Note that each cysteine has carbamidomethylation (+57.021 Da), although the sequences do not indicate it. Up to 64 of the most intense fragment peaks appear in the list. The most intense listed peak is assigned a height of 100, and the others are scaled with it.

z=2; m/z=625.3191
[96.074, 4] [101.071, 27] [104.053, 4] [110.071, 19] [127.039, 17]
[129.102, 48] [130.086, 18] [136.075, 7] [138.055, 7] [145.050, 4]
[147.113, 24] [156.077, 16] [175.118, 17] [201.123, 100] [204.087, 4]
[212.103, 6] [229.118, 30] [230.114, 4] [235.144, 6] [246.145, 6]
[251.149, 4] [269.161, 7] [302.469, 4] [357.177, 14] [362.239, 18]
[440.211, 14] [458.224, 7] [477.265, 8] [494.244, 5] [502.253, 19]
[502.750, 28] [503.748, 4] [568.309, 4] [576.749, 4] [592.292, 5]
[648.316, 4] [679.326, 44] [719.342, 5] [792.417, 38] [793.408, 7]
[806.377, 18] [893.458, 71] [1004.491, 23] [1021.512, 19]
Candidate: DLQTLSDDSKK, probability 99%
Error: +3.1 ppm
Bonds covered: 8 of 10
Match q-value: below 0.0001
Organism: Nasonia vitripennis
Residues the ladder does not order: D1-L2, S9-K10
Annotation: immonium Q = 101.071, y1-H2O = 129.102, y1-NH3 = 130.086, y1 = 147.113, a2 = 201.123, internal-QT-H2O = 212.103, b2 = 229.118, internal-QT = 230.114, b3 = 357.177, y3 = 362.239, b4-H2O = 440.211, b4 = 458.224, y4 = 477.265, y9-H2O 2+ = 502.253, y9-NH3 2+ = 502.750, y5 = 592.292, y6 = 679.326, y7 = 792.417, y8 = 893.458, y9-NH3 = 1004.491, y9 = 1021.512

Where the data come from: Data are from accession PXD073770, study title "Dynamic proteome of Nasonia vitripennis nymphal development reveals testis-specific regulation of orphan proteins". Organism(s): Nasonia vitripennis. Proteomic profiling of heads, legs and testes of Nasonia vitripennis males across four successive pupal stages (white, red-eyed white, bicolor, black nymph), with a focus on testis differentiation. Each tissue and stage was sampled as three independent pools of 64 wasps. Digestion protease: trypsin. The experiment used Q Exactive HF as its mass spectrometer.